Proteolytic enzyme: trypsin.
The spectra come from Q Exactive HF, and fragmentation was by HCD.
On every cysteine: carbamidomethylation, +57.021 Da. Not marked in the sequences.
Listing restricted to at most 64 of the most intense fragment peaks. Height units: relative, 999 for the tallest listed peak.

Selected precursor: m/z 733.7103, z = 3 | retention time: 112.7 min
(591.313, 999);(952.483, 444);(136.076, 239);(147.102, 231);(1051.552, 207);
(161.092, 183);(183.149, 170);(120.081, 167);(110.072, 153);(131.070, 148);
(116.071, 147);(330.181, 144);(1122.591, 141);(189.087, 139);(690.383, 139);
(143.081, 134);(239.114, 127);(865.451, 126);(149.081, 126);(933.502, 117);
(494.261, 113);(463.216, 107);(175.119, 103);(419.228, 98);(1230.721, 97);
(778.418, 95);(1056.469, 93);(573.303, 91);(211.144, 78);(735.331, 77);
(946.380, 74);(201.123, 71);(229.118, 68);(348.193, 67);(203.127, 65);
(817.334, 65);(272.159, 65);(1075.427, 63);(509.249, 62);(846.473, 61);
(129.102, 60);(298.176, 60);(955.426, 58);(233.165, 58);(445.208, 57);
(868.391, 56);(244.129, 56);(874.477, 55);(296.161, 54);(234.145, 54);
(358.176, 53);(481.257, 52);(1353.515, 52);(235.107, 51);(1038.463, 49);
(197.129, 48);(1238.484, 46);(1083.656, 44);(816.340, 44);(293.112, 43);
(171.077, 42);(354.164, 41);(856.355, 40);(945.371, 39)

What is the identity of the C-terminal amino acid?
It is lysine (K).

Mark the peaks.
y2 +SK (234.15) | y4 +PY (494.26) | y5 +P (591.31) | y5(2+) (296.16) | y6 +V (690.38) | y8 +GV (846.47) | y9 +S (933.50) | b2 +ST (189.09) | b8 (856.36) | b9 +V (955.43) | b10 +T (1056.47) | y1-H2O (129.10) | y5-H2O (573.30) | b2-H2O (171.08) | b10-H2O (1038.46) | a2 (161.09) | internal-SGV (244.13) | internal-VTP (298.18) | internal-PPY (358.18) | internal-PPYS (445.21) | internal-PFHV (481.26) | Imm-H (110.07) | Imm-F (120.08) | Imm-Y (136.08)

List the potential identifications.
STGDNPFHVTPLSGVVPPYSK, confident, 99%

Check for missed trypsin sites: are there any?
None present.